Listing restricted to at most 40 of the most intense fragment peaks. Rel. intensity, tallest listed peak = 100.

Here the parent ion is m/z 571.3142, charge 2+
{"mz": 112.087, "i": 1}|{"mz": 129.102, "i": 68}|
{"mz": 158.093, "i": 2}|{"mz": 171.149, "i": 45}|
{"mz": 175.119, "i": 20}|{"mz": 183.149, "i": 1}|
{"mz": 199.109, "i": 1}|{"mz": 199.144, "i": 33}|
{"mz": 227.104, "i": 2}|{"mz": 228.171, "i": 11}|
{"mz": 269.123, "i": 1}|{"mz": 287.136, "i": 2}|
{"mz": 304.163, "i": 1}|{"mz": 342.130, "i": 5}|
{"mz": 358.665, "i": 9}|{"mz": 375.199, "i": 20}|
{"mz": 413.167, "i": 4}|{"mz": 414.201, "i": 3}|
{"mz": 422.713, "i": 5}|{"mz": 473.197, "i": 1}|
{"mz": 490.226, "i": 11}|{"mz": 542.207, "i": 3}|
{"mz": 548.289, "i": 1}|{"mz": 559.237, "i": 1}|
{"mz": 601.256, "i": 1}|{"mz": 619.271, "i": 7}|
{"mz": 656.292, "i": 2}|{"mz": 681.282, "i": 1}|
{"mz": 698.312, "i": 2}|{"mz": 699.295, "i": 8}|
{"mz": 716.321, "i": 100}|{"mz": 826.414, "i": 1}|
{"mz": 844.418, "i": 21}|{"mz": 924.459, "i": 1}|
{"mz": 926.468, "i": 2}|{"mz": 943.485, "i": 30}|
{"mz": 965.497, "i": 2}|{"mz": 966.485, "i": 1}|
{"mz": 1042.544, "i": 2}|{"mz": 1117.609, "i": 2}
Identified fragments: y1 175.119 | y2 304.163 | y3 375.199 | y4 490.226 | y5 619.271 | y6 716.321 | y6++ 358.665 | y7 844.418 | y7++ 422.713 | y8 943.485 | b2 199.144 | y1-NH3 158.093 | y2-NH3 287.136 | y4-NH3 473.197 | y5-H2O 601.256 | y6-H2O 698.312 | y6-NH3 699.295 | y7-H2O 826.414 | y7-NH3++ 414.201 | a2 171.149 | internal PE-CO 199.109 | internal PE 227.104 | internal VK 228.171 | internal PED 342.130 | internal PEDA 413.167 | internal PEDAE 542.207 | immonium R-NH3 112.087
Best hit: VVVKPEDAER, very strong
Formula: C49H84N14O17
Monoisotopic mass: 1140.6139 Da
Precursor mass error: -0.0 ppm
Matched intensity: 80%
Taxon: Haloferax volcanii

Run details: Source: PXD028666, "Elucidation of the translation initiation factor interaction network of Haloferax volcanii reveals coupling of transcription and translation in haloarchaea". The sample was sourced from Haloferax volcanii. Recorded for this sample: material: cytoplasmic extract, nickel affinity eluate; extract: His6-tag co-affinity isolation, tryptic digest. The proteins underwent trypsin digestion. Recorded with HCD fragmentation (instrument: LTQ Orbitrap Velos).